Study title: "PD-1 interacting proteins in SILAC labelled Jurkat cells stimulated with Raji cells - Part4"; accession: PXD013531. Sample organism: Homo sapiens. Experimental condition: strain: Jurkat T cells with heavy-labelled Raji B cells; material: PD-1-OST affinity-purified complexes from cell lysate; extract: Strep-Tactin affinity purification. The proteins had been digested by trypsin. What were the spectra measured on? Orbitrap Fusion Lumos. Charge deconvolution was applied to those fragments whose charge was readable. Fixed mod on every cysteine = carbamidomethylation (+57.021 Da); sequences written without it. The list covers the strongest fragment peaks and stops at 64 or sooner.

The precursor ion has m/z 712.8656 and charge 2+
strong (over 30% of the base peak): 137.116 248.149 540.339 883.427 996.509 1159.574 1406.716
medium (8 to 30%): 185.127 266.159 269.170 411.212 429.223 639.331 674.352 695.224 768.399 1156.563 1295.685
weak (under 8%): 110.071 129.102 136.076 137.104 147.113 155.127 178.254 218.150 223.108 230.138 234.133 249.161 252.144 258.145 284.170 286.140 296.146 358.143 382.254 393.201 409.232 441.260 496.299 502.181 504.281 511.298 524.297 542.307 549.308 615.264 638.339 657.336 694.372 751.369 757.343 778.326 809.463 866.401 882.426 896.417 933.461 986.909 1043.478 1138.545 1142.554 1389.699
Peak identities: y1 +K[Label:13C(6)15N(2)] (155.127), y2 +N (269.170), y3 +L (382.254), y4 +E (511.298), y6 +QE (768.399), y7 +D (883.427), y8 +I (996.509), y9 +Y (1159.574), y10 +K[Label:13C(6)15N(2)] (1295.685), b2 +EK[Label:13C(6)15N(2)] (266.159), b3 +Y (429.223), b4 +I (542.307), b5 +D (657.336), b6^2 +Q (393.201), b8 +EE (1043.478), b9 +L (1156.563), y1-H2O (137.116), y2-NH3 (252.144), y6-NH3 (751.369), y7-NH3 (866.401), y9-NH3 (1142.554), b2-H2O (248.149), b3-H2O (411.212), b4-H2O (524.297), b7-H2O (896.417), b9-H2O (1138.545), DQEE internal (502.181), Y immonium (136.076)
Leading candidate: EK[Label:13C(6)15N(2)]YIDQEELNK[Label:13C(6)15N(2)], probability 99%
PTMs: a heavy SILAC label on K2 and a heavy SILAC label on K11 | Molecular formula: C49[13C]12H97N11[15N]4O23 | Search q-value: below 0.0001